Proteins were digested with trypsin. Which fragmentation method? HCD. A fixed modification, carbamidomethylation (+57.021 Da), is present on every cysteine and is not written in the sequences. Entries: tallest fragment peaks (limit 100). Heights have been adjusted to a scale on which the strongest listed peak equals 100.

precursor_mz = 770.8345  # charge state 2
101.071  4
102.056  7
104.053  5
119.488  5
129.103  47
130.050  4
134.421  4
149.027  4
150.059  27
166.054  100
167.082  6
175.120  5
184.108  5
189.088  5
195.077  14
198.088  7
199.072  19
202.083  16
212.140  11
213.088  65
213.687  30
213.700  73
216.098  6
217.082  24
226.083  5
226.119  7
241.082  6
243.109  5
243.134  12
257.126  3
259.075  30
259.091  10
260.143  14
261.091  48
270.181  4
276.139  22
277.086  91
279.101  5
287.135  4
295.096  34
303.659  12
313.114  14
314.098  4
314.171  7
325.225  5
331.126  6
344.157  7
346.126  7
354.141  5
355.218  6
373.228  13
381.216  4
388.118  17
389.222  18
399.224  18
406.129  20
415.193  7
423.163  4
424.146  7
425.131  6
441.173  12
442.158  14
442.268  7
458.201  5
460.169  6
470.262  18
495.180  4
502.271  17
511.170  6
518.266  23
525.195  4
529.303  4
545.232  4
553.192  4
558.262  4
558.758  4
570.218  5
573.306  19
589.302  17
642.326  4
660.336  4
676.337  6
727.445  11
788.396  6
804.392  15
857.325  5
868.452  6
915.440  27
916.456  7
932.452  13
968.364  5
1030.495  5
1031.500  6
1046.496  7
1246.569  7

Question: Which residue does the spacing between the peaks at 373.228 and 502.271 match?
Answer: A residue mass of 129.043, that of glutamate (E), matches the observed gap of 129.043.

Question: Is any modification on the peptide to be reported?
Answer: Affirmative: oxidation on M13.

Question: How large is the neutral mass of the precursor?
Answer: (m/z − 1.00728) × 2 = 1539.654 Da.

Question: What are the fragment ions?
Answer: 101.071 = imm. Q, 102.056 = imm. E, 104.053 = imm. M, 166.054 = y1, 260.143 = b2, 277.086 = y2-H2O, 287.135 = int. ASQ, 295.096 = y2, 313.114 = int. NSE-H2O, 314.171 = int. LEA, 331.126 = int. NSE, 344.157 = int. SQQ, 346.126 = int. SEE, 355.218 = b3-H2O, 373.228 = b3, 406.129 = y3-H2O, 415.193 = int. ASQQ, 442.268 = int. KLEA, 458.201 = int. SQQN, 460.169 = int. NSEE, 502.271 = b4, 511.170 = y4, 573.306 = b5, 642.326 = b6-H2O, 660.336 = b6, 788.396 = b7, 916.456 = b8, 968.364 = y8, 1030.495 = b9, 1031.500 = b9 13C, 1246.569 = b11

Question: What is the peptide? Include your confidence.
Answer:
1. MKLEASQQNSEEM(ox) | high

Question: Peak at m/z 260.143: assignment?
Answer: The m/z 260.143 peak is b2, meaning the first 2 residues (MK), charge 1+.